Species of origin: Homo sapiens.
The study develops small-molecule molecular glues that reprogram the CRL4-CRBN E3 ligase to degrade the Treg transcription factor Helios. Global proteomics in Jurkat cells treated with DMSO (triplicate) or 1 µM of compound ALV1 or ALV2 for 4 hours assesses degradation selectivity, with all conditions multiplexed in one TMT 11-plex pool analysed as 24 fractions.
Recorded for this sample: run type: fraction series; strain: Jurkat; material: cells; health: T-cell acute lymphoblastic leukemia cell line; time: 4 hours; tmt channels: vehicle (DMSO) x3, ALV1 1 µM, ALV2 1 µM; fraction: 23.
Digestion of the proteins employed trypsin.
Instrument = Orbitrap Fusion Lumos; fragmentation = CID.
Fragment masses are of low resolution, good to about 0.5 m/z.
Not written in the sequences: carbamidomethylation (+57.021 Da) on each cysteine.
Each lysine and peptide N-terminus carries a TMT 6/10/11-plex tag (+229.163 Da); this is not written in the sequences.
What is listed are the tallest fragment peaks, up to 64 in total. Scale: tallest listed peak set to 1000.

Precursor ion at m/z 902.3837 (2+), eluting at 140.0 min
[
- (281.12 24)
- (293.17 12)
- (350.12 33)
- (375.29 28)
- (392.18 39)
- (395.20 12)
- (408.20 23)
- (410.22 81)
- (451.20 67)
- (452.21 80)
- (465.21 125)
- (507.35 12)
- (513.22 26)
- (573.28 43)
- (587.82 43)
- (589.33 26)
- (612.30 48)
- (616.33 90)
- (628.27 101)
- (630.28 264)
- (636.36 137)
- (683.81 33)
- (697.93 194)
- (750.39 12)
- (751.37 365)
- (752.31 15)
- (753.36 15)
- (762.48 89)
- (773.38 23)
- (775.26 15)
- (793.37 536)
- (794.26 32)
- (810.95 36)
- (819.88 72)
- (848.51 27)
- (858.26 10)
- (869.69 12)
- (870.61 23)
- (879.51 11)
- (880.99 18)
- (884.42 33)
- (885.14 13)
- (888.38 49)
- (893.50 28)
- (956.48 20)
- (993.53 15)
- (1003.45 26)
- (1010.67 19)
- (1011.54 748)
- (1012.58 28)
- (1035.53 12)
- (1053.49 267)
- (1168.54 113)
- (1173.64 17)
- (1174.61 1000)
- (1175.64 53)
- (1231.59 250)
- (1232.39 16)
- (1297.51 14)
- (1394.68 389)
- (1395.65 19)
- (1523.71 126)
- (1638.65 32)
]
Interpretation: GGYEDPYYGYEDF (firm, 99%)
Modified residues: only the fixed ones
Calculated mass: 1802.7515 Da
Matched intensity: 77%
Bonds covered: 10 of 12
Measured neutral mass: 1802.753 Da
Termini: one end was not made by the enzyme
Fragment annotation:
[
- (281.12 24) y2
- (293.17 12) none
- (350.12 33) none
- (375.29 28) none
- (392.18 39) y3-H2O
- (395.20 12) none
- (408.20 23) none
- (410.22 81) y3
- (451.20 67) none
- (452.21 80) none
- (465.21 125) none
- (507.35 12) b3
- (513.22 26) none
- (573.28 43) y4
- (587.82 43) none
- (589.33 26) none
- (612.30 48) y5-H2O
- (616.33 90) none
- (628.27 101) none
- (630.28 264) y5
- (636.36 137) b4
- (683.81 33) none
- (697.93 194) none
- (750.39 12) none
- (751.37 365) b5
- (752.31 15) b5 M+1
- (753.36 15) none
- (762.48 89) none
- (773.38 23) none
- (775.26 15) none
- (793.37 536) y6
- (794.26 32) y6 M+1
- (810.95 36) none
- (819.88 72) none
- (848.51 27) b6
- (858.26 10) none
- (869.69 12) none
- (870.61 23) none
- (879.51 11) none
- (880.99 18) none
- (884.42 33) none
- (885.14 13) none
- (888.38 49) none
- (893.50 28) p-H2O++
- (956.48 20) none
- (993.53 15) b7-H2O
- (1003.45 26) none
- (1010.67 19) none
- (1011.54 748) b7
- (1012.58 28) b7 M+1
- (1035.53 12) none
- (1053.49 267) y8
- (1168.54 113) y9
- (1173.64 17) none
- (1174.61 1000) b8
- (1175.64 53) b8 M+1
- (1231.59 250) b9
- (1232.39 16) b9 M+1
- (1297.51 14) none
- (1394.68 389) b10
- (1395.65 19) b10 M+1
- (1523.71 126) b11
- (1638.65 32) b12
]